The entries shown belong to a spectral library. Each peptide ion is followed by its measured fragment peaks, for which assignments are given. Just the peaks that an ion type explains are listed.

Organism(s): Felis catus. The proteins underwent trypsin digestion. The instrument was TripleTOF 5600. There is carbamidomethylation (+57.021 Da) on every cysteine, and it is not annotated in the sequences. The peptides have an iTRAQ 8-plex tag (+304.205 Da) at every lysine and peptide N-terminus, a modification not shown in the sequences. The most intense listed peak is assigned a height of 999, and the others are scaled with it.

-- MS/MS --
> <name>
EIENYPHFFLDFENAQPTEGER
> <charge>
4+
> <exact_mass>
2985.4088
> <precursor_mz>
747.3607
m/e,Abundance,ion
136.08,396,imm. Y
158.09,141,y1-NH3
175.12,302,y1
361.18,126,y3
434.25,485,b1
472.22,126,y4-H2O
490.22,133,y4
519.33,117,a2
547.34,165,b2
671.31,120,y6-NH3
676.38,165,b3
688.33,999,y6
757.36,125,internal PHFFLD
790.43,515,b4
799.36,135,y7-NH3
816.39,149,y7
855.44,168,b11++
887.44,128,y8
953.50,427,b5
1187.59,646,b7
1334.66,228,b8
1481.72,144,b9
1709.83,188,b11
Confidence: firm

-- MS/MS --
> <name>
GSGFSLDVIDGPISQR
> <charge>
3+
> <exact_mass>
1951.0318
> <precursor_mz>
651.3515
m/e,Abundance,ion
158.09,63,y1-NH3
175.12,184,y1
229.12,58,internal LD
355.20,42,internal GPIS
362.23,106,b1
373.18,61,y3-NH3
390.21,98,y3
449.26,103,b2
506.28,272,b3
600.34,108,y5
640.35,38,y6-NH3
653.36,171,b4
657.37,999,y6
740.38,149,b5
772.40,276,y7
885.48,190,y8
968.50,608,b7
984.55,64,y9
1067.56,49,b8
1099.58,45,y10
Confidence: firm

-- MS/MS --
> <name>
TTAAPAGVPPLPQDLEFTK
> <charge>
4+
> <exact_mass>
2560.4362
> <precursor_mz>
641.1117
m/e,Abundance,ion
226.12,403,internal PAG
305.21,141,whole tag
308.20,242,internal PPL
325.19,70,internal PAGV
341.15,549,internal PQD
451.32,296,y1
471.28,81,y5++
489.30,117,b2-H2O
507.30,173,b2
550.35,138,a3
552.37,151,y2
578.34,532,b3
583.27,83,internal PQDLE
631.36,73,b4-H2O
649.38,999,b4
699.43,135,y3
746.42,68,b5
817.47,97,b6
828.48,61,y4
874.49,437,b7
973.56,112,b8
Confidence: firm

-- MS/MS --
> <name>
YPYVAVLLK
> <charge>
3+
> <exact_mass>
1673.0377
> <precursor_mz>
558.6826
m/e,Abundance,ion
136.08,172,imm. Y
440.28,205,a1
451.32,802,y1
468.27,999,b1
564.40,300,y2
565.32,114,b2
677.48,181,y3
700.41,78,a3
728.38,251,b3
827.47,250,b4
847.58,102,y5
898.49,258,b5
997.56,117,b6
Confidence: firm